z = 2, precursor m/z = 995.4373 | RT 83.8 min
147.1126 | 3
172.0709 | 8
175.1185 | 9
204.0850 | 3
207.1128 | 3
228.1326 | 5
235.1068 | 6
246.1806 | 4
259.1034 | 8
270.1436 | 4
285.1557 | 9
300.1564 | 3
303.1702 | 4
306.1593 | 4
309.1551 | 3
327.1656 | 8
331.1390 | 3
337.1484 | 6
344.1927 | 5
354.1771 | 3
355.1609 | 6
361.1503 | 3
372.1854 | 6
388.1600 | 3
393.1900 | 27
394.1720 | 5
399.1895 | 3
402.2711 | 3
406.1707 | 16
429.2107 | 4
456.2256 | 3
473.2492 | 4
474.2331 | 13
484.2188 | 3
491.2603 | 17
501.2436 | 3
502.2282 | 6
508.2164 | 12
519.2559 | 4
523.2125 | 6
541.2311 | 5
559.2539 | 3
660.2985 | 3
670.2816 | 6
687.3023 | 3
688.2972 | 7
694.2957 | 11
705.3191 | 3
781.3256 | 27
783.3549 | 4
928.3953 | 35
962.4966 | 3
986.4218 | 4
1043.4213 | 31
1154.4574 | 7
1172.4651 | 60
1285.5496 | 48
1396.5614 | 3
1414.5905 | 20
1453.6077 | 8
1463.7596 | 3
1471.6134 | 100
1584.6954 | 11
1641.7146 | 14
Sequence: FSNGLGEIEDFSWDSMR
Match confidence: confident
Close rivals: none found
Chemical formula: C87H124N22O30S; Calculated monoisotopic mass: 1988.8574 Da; Mass error: +1.3 ppm; Matched intensity: 81%; Bonds covered: 15 of 16; Protein's organism: Nasonia vitripennis; Measured neutral mass: 1988.860 Da
Ion assignments:
int NG 172.0709
y_1 175.1185
a_2 207.1128
int GLG 228.1326
b_2 235.1068
int SNG 259.1034
int NGL 285.1557
int LGE 300.1564
y_2 306.1593
b_3-18 331.1390
int SNGL 372.1854
b_4-18 388.1600
y_3 393.1900
b_4 406.1707
a_5 491.2603
b_5-18 501.2436
b_5-17 502.2282
y_4 508.2164
b_5 519.2559
b_6-17 559.2539
b_7-18 687.3023
b_7-17 688.2972
y_5 694.2957
b_7 705.3191
y_6 781.3256
y_7 928.3953
p-18^2+ 986.4218
y_8 1043.4213
y_9-18 1154.4574
y_9 1172.4651
y_10 1285.5496
y_11 1414.5905
y_12-18 1453.6077
y_12 1471.6134
y_13 1584.6954
y_14 1641.7146

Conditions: Species sampled: Nasonia vitripennis. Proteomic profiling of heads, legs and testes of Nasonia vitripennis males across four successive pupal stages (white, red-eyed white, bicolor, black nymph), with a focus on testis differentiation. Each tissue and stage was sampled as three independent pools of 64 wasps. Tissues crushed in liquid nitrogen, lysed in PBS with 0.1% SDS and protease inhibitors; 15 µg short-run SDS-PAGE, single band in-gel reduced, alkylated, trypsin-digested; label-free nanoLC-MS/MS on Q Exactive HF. The protein sample was treated with trypsin for digestion. Mass spectrometer used: Q Exactive HF.